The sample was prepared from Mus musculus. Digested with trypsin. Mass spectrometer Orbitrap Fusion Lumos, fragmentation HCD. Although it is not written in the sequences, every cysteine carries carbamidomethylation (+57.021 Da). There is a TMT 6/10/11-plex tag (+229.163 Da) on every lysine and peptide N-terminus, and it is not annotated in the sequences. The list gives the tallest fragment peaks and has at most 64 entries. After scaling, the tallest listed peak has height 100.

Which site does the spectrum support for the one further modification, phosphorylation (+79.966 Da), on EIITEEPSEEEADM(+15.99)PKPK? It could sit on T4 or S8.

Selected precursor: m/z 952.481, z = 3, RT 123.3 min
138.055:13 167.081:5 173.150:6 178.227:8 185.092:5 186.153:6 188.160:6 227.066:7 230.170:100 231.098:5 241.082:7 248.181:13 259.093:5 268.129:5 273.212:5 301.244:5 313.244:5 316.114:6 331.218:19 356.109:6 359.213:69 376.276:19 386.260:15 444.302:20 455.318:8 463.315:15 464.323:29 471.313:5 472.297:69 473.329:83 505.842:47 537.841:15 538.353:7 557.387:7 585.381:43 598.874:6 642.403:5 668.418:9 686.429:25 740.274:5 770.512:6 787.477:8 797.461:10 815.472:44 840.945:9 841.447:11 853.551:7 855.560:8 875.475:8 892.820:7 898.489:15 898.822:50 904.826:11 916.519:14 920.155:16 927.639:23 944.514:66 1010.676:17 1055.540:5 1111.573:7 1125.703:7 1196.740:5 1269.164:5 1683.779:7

The assignment to S8 agrees with b4 at 686.429, b5 at 815.472 and b6 at 944.514, while the assignment to T4 does not. The modification sits at S8, so the peptide is EIITEEPS(+79.97)EEEADM(+15.99)PKPK.

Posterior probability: 99%
Identified fragments:
mz,ion
230.170,intact tag
473.329,y2
359.213,b1
472.297,b2
944.514,b6
505.842,y5-CH4SO 2+
815.472,b5
585.381,b3
464.323,y4 2+
686.429,b4
927.639,y4
444.302,a2
376.276,y1
331.218,a1
1010.676,y5-CH4SO
537.841,y5 2+
916.519,a6
797.461,b5-H2O
668.418,b4-H2O
787.477,a5
455.318,y2-H2O
1683.779,b13-H3PO4
241.082,internal-EE-H2O
557.387,a3
1125.703,y6-CH4SO
316.114,internal-EAD
259.093,internal-EE
1196.740,y7-CH4SO
231.098,internal-TE